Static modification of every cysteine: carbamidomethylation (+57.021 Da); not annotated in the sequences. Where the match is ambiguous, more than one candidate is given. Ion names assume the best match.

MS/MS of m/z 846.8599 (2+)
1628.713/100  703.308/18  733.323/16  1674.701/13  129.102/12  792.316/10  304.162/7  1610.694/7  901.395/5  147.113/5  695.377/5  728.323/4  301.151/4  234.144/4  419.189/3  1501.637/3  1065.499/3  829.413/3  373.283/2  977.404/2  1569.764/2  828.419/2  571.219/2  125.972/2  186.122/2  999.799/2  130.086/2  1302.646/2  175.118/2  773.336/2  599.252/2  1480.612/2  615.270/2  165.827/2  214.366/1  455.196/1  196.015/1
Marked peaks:
304.162 → y(2)
419.189 → y(3)
792.316 → y(6)
977.404 → y(9)
186.122 → b(2)
301.151 → b(3)
615.270 → b(6)
773.336 → b(8)
901.395 → b(10)
728.323 → y(6)-CH4SO
Plausible peptides: {"KGDGEQTGGAPM(ox)EDRE": 0.90}
Monoisotopic mass: 1691.7057 Da; Mass error: -0.3 ppm; Intensity explained: 16%; Cleavages seen: 8 of 15; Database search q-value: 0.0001; From protein: T-complex protein 1 subunit gamma (cct3, Q8JHI7); Organism: Danio rerio

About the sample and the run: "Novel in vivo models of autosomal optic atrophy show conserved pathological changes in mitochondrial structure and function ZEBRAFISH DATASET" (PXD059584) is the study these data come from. The sample originates from Danio rerio. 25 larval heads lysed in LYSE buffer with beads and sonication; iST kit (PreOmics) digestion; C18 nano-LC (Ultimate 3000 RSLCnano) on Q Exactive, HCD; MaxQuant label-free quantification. Sample conditions: material: larval heads. Protease for the digest: trypsin. Which instrument? Q Exactive. The software merged each recognised isotope cluster into one peak at charge 1.